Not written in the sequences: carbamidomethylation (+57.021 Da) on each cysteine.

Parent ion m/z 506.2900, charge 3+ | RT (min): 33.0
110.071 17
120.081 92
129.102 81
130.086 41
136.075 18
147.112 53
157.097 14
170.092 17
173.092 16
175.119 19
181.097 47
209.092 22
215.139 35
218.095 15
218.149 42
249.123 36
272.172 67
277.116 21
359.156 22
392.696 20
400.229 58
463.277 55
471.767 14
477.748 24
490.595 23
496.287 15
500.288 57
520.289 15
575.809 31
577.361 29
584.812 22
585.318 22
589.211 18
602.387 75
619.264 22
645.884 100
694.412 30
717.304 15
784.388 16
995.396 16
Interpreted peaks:
147.112 → y1 +K
218.149 → y2 +A
602.387 → y6
577.361 → y11^2
645.884 → y12^2 +H
694.412 → y13^2 +P
463.277 → y13^3
129.102 → y1-18
130.086 → y1-17
209.092 → b2-18
784.388 → b7-18
392.696 → b7-18^2
477.748 → b9-18^2
584.812 → b11-18^2
500.288 → precursor-18^3
215.139 → LT internal
110.071 → H immonium
585.318 → b11-18^2 iso1
Likeliest peptide: [+42.0106]-SPHRPNAIGLTLAK
Chance of being right: 0.90
Mods: acetylation on the N-terminus; Theoretical neutral mass: 1515.8522 Da; Mass error: -2.6 ppm; Matched intensity: 55%; Bond coverage: 6 of 13; Precursor neutral mass: 1515.848 Da; Order not fixed by the main ion series: R4-I8, G9-L12

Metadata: The biological source of the sample is Homo sapiens. Digestion enzyme: trypsin. Fragmentation | HCD.